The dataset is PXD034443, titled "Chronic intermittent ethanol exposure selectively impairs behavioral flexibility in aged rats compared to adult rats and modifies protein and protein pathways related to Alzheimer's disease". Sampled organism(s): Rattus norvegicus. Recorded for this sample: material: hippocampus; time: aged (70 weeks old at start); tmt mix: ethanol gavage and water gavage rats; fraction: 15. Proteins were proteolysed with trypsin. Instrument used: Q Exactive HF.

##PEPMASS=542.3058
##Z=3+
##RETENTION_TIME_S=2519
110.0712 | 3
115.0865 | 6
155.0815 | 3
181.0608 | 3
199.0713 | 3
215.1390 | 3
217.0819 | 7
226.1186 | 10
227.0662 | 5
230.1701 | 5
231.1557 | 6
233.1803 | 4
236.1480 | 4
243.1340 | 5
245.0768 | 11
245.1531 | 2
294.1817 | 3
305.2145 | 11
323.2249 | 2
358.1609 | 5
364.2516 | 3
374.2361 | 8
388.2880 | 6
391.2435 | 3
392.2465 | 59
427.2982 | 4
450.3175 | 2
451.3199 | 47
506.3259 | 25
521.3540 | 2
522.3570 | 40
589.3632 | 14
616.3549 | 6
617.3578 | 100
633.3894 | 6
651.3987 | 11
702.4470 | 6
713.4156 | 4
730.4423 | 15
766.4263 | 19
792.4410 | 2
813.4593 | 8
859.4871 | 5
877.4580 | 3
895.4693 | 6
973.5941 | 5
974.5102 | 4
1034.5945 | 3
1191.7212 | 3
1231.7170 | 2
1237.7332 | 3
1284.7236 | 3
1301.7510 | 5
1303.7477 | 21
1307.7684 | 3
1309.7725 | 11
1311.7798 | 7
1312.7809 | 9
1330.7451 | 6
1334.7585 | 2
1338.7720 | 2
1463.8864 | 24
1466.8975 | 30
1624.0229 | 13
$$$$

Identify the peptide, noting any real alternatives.
[TMTpro]-SPQLEDEAK[TMTpro] (confidence 99%)

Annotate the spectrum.
b3 (617.36), b1 (392.25), y1 (451.32), y2 (522.36), y4 (766.43), b4 (730.44), a3 (589.36), y3 (651.40), int. ED (245.08), cleaved tag (305.21), int. PQ (226.12), int. ED-28 (217.08), y3-18 (633.39), a4 (702.45), y5 (895.47), int. LE (243.13), int. ED-18 (227.07), b5 (859.49), int. LED (358.16), b4-17 (713.42), b6 (974.51), y5-18 (877.46), a1 (364.25), int. LE-28 (215.14)

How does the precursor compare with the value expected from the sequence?
The expected m/z is 542.3061, making the error -0.6 ppm.